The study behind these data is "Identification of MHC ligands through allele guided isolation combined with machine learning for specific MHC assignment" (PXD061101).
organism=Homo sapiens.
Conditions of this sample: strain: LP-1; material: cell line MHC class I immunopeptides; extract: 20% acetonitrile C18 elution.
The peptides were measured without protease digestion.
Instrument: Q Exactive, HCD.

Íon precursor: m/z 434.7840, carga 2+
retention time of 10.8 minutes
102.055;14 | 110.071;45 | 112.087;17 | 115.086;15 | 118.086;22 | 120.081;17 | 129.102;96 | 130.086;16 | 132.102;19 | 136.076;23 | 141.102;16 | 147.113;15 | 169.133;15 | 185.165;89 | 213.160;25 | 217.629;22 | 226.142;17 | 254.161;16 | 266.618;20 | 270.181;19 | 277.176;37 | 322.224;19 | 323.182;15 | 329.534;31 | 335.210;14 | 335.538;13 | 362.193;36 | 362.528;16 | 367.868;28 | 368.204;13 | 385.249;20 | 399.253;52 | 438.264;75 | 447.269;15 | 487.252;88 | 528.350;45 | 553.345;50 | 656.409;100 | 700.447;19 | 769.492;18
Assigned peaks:
ion	m/z
y7	656.409
y1-H2O	129.102
a2	185.165
y5	528.350
b2	213.160
y8^2	385.249
b3	270.181
y8	769.492
y1-NH3	130.086
y1	147.113
Top hit: VLGAPVKGK
Estimated probability: 99%
PTMs: none; Theoretical neutral mass: 867.5542 Da; Explained intensity: 36%; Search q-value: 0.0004; Species: Homo sapiens; Observed mass: 867.553 Da; Residues whose order the peaks leave open: P5-G8